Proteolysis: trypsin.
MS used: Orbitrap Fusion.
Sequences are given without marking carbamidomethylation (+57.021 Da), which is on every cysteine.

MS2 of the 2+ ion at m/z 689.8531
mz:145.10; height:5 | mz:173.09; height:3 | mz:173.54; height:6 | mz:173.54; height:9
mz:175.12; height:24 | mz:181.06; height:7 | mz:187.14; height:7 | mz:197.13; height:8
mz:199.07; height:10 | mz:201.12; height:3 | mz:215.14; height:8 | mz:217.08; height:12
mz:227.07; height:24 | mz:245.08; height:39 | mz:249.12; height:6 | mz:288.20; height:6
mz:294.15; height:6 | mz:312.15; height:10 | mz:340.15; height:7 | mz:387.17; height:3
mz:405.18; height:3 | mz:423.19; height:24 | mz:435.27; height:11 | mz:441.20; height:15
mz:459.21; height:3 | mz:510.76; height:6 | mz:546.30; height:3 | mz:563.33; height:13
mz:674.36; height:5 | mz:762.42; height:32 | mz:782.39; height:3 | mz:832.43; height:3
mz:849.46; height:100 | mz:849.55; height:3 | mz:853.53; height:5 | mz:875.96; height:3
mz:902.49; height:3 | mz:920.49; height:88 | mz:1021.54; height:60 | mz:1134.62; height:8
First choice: EDLTASAQQFLR
ID confidence: 0.99
Modified residues: none | Share of listed intensity explained: 82% | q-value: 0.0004
Explained peaks: 145.10 -> internal TA-CO; 173.09 -> internal TA; 175.12 -> y1; 187.14 -> internal LT-CO; 197.13 -> internal LT-H2O; 215.14 -> internal LT; 217.08 -> a2; 227.07 -> b2-H2O; 245.08 -> b2; 288.20 -> y2; 340.15 -> b3-H2O; 435.27 -> y3; 441.20 -> b4-H2O; 459.21 -> b4; 546.30 -> y4-NH3; 563.33 -> y4; 674.36 -> y5-NH3; 762.42 -> y6; 832.43 -> y7-NH3; 849.46 -> y7; 902.49 -> y8-H2O; 920.49 -> y8; 1021.54 -> y9; 1134.62 -> y10